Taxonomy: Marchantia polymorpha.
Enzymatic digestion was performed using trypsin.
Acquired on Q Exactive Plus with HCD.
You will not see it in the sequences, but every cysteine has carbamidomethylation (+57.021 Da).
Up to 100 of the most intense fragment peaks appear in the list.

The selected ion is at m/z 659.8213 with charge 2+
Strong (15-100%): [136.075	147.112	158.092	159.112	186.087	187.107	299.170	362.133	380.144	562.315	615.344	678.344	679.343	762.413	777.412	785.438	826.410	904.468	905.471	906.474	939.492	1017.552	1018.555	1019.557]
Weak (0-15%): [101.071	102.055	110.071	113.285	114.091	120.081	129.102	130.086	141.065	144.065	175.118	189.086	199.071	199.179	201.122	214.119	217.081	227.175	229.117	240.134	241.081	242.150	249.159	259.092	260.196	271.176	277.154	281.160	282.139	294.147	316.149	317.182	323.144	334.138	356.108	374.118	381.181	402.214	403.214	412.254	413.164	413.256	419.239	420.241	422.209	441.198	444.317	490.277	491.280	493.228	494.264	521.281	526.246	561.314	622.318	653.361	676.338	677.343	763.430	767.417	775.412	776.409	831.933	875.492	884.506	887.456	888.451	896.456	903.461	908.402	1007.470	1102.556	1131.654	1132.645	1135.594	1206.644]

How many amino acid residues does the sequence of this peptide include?
The peptide has 11 residues.

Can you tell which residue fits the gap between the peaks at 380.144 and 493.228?
They sit 113.084 apart, and that matches leucine or isoleucine (L/I) (residue mass 113.084).

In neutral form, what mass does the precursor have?
Subtract 1.00728 from the m/z and multiply the result by 2: 1317.628 Da.

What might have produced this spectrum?
DTYLFGQLSM(ox)K - 99%

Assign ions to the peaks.
ion	m/z
imm. Q	101.071
imm. F	120.081
y1-H2O	129.102
y1-NH3	130.086
imm. Y	136.075
y1	147.112
a2	189.086
b2-H2O	199.071
b2	217.081
y2	294.147
int GQL	299.170
y3-CH4SO	317.182
b3-H2O	362.133
b3	380.144
y3	381.181
b4	493.228
y4	494.264
y6-CH4SO	615.344
y5	622.318
y6	679.343
y7-CH4SO	762.413
y7	826.410
y8-CH4SO	875.492
y8	939.492
b9-H2O	1007.470
y9	1102.556
Looks chimeric with: SVEEDLVANHVPEDAIIK, 3+, precursor 660.01. Ions: b2 187.107, y2 260.196, b3 316.149, y4 444.317, y7 785.438, y8 884.506, y11 1206.644